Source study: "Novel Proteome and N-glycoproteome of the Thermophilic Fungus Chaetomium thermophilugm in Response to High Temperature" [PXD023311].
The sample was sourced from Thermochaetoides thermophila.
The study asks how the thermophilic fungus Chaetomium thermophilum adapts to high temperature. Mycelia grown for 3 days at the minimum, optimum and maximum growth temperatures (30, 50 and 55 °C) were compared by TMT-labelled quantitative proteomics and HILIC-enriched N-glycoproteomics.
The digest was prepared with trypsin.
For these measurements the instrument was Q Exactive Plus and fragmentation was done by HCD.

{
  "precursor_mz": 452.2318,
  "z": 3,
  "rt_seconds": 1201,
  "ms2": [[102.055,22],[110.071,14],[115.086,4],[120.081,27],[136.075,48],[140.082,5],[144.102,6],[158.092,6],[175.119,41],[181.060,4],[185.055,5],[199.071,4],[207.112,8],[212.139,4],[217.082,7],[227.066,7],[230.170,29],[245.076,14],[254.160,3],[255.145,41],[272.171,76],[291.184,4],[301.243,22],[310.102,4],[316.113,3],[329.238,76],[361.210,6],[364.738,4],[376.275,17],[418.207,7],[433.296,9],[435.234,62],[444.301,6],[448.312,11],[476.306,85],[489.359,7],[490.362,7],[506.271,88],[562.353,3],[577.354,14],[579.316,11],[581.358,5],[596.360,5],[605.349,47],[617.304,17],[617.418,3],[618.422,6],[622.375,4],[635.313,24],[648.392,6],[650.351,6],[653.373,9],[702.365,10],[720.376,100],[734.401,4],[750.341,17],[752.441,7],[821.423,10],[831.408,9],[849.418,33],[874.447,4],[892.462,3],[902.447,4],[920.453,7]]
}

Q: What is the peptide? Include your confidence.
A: (tmt)-VFEDEAYPR - 0.99

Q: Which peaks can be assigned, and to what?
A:
* 102.055 = imm E
* 120.081 = imm F
* 136.075 = imm Y
* 158.092 = y(1)-NH3+
* 175.119 = y(1)+
* 217.082 = internal ED-CO
* 227.066 = internal ED-H2O
* 230.170 = intact tag
* 245.076 = internal ED
* 254.160 = y(2)-H2O+
* 255.145 = y(2)-NH3+
* 272.171 = y(2)+
* 301.243 = a(1)+
* 316.113 = internal DEA
* 329.238 = b(1)+
* 418.207 = y(3)-NH3+
* 435.234 = y(3)+
* 448.312 = a(2)+
* 476.306 = b(2)+
* 506.271 = y(4)+
* 577.354 = a(3)+
* 605.349 = b(3)+
* 617.304 = y(5)-H2O+
* 635.313 = y(5)+
* 702.365 = b(4)-H2O+
* 720.376 = b(4)+
* 750.341 = y(6)+
* 821.423 = a(5)+
* 831.408 = b(5)-H2O+
* 849.418 = b(5)+
* 892.462 = a(6)+
* 902.447 = b(6)-H2O+
* 920.453 = b(6)+

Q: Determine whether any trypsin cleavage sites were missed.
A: No missed cleavages.

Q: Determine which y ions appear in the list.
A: y1, y2, y3, y4, y5 and y6.